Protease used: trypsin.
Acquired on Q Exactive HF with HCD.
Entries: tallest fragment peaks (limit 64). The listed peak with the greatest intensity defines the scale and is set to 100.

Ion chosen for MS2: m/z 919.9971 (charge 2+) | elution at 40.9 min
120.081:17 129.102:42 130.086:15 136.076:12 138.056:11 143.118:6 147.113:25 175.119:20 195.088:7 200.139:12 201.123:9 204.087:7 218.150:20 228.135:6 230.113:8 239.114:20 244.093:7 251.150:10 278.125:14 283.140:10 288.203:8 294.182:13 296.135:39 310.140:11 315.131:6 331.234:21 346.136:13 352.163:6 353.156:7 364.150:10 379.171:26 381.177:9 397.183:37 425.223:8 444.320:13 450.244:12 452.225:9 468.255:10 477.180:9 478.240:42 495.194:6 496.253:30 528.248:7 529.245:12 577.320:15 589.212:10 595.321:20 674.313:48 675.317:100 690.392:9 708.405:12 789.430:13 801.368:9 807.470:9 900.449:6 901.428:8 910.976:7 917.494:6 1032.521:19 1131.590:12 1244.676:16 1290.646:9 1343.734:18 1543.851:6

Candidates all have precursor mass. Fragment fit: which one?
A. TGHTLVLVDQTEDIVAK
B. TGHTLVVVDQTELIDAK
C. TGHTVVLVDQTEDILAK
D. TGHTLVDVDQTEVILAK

Best fit: C
Looking at matched b and y ions, we get 5 for A, 11 for B, 17 for C and 7 for D.

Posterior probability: 99%
Fragment assignments: {"y1-H2O": 129.102, "b5-H2O": 478.240, "b3": 296.135, "b4": 397.183, "b5": 496.253, "b4-H2O": 379.171, "y1": 147.113, "y3": 331.234, "b6": 595.321, "int. HT": 239.114, "y2": 218.150, "y9": 1032.521, "y12": 1343.734, "y11": 1244.676, "y1-NH3": 130.086, "b3-H2O": 278.125, "y4": 444.320, "y7": 789.430, "y10": 1131.590, "y8-H2O^2": 450.244, "y2-H2O": 200.139, "b7": 708.405, "a5": 468.255, "y2-NH3": 201.123, "b8": 807.470, "b7-H2O": 690.392, "int. QT": 230.113, "int. DQ": 244.093, "int. GH": 195.088, "y14": 1543.851, "y8": 917.494}